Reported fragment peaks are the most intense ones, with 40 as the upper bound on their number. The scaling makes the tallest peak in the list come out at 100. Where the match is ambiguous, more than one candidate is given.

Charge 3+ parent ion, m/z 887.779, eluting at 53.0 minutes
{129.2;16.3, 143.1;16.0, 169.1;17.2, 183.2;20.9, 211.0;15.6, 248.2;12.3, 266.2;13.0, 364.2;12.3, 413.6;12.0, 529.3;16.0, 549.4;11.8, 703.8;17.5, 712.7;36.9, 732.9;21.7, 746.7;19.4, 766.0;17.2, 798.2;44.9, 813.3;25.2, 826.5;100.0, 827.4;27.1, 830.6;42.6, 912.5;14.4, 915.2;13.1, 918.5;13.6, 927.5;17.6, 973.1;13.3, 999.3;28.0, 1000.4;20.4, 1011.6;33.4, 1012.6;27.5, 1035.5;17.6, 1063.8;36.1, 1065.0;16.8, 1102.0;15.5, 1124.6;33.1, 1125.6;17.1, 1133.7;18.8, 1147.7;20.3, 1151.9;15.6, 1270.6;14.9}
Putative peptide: AATEEENSHGQVNGILNAPSLGSPIR (probable)
Modifications: none
Matched intensity: 37%
Bonds covered: 6 of 25
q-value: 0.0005
Protein match: Tau-tubulin kinase 2 (Ttbk2, Q3UVR3)
Position in protein: 400-425
Neutral mass: 2660.315 Da
Order taken from the database: T3-G14, N17-A18, P19-L21, G22-R26
Interpreted peaks:
b2 143.1
y5 529.3
b14-H2O²⁺ 703.8
b14²⁺ 712.7
y8 826.5
y8 M+1 827.4
b18²⁺ 918.5
y10 1011.6
y10 M+1 1012.6
y11 1124.6
y11 M+1 1125.6

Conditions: Sample organism: Mus musculus. Recorded for this sample: strain: Swiss; material: brain synaptic membrane fraction; time: postnatal day 15; extract: co-immunoprecipitation, on-bead tryptic digest. Digestion of the proteins employed trypsin. Instrument and fragmentation method: Orbitrap Fusion, HCD. Low-resolution MS/MS; allow 0.5 m/z on fragment masses.